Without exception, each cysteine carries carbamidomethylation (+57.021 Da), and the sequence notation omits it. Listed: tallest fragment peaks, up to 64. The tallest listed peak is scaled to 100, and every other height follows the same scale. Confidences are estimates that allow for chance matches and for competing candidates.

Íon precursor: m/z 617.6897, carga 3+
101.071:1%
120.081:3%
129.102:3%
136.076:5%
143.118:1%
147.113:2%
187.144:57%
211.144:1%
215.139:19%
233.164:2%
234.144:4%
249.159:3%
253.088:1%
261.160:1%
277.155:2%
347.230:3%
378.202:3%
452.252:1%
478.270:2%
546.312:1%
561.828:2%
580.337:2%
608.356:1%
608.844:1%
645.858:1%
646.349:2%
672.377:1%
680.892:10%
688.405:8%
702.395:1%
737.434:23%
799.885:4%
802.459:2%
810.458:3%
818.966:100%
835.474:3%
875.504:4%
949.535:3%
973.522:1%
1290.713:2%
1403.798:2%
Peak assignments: {"147.113": "y1", "234.144": "y2", "347.230": "y3", "478.270": "y4", "688.405": "y6", "835.474": "y7", "680.892": "y11(2+)", "737.434": "y12(2+)", "818.966": "y13(2+)", "546.312": "y13(3+)", "875.504": "y14(2+)", "215.139": "b2", "378.202": "b3", "452.252": "b7(2+)", "129.102": "y1-H2O", "672.377": "y11-NH3(2+)", "810.458": "y13-NH3(2+)", "187.144": "a2", "211.144": "internal PL", "233.164": "internal IF-CO", "249.159": "internal LY-CO", "261.160": "internal IF", "277.155": "internal LY", "101.071": "Q immonium", "120.081": "F immonium", "136.076": "Y immonium"}
Call: TLYLQQRIFPLMLSK
Reliability: almost certain, 99%
Not ruled out: none
Mods: none
Mass error: -0.8 ppm
Measured neutral mass: 1850.047 Da
Residues whose order the peaks leave open: Q5-R7, P10-L11

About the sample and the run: Conditions of this sample: run type: standard. Fragmentation | HCD. Origin: chemical peptide synthesis.